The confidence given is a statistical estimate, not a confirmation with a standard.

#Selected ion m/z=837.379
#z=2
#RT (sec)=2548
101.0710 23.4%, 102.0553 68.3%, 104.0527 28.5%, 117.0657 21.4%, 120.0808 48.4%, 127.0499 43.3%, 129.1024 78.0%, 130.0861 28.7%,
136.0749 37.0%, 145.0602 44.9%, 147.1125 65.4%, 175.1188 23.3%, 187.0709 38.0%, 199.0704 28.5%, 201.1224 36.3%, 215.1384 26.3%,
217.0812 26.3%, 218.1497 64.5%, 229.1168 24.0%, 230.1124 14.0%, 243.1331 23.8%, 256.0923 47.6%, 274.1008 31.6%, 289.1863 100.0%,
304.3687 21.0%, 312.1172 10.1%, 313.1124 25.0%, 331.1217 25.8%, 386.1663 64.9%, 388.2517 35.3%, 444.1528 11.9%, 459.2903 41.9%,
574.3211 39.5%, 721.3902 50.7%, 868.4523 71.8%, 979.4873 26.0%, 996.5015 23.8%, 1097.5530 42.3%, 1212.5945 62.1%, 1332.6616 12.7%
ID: GSEGMDTQFFDAVAAK (prob. 99%)
Monoisotopic mass: 1672.7403 Da | Share of listed intensity explained: 84% | Bonds covered: 14 of 15 | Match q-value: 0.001 | Protein match: Splicing factor cactin central domain-containing protein (PCOR1329_LOCUS83320, A0ABN9Y7W7) | Order not fixed by the main ion series: G1-S2
Identified fragments:
- immonium Q, 101.0710
- immonium E, 102.0553
- immonium M, 104.0527
- a2, 117.0657
- immonium F, 120.0808
- b2-H2O, 127.0499
- y1-H2O, 129.1024
- y1-NH3, 130.0861
- b2, 145.0602
- y1, 147.1125
- internal EG, 187.0709
- internal SE-H2O, 199.0704
- y2-NH3, 201.1224
- internal SE, 217.0812
- y2, 218.1497
- internal TQ, 230.1124
- b3-H2O, 256.0923
- b3, 274.1008
- y3, 289.1863
- b4-H2O, 313.1124
- b4, 331.1217
- y4, 388.2517
- b5-H2O, 444.1528
- y5, 459.2903
- y6, 574.3211
- y7, 721.3902
- y8, 868.4523
- y9-NH3, 979.4873
- y9, 996.5015
- y10, 1097.5530
- y11, 1212.5945

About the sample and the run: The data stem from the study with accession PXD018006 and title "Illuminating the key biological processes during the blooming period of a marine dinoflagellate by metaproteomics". Derived from Prorocentrum donghaiense. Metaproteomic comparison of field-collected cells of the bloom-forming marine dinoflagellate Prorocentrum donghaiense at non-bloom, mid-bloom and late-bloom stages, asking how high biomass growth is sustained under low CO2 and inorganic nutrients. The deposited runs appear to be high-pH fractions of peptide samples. The sample: material: cells (field phytoplankton); setting: coastal sea, dinoflagellate bloom area; extract: tryptic peptides, high-pH reversed-phase fraction. Proteolytic enzyme: trypsin. Fragmentation was carried out by HCD, with Q Exactive HF as the instrument.